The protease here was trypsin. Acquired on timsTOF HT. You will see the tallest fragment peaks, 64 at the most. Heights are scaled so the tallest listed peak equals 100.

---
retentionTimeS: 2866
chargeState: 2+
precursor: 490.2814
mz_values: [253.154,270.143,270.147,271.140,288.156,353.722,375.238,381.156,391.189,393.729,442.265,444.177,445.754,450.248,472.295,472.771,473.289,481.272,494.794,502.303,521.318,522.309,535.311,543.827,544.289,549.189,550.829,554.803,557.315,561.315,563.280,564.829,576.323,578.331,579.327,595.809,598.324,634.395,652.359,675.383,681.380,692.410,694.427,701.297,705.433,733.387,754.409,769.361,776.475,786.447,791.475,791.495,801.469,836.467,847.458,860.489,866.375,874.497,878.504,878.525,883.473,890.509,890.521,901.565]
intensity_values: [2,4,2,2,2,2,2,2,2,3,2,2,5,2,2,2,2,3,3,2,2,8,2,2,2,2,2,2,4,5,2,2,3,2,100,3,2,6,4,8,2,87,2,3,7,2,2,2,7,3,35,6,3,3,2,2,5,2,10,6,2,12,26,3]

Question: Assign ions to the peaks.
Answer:
- y3, 375.24
- y4, 522.31
- y5, 579.33
- y6, 692.41
- y7, 791.48
- y8, 878.50
- b3, 288.16
- y5-H2O, 561.32
- y6-NH3, 675.38
- y8-H2O, 860.49
- b3-H2O, 270.14
- precursor-H2O²⁺, 481.27

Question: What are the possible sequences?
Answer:
1) TSVLGFLSR, 0.99

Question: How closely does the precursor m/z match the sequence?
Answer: We calculate m/z 490.2822, so the error is -1.6 ppm.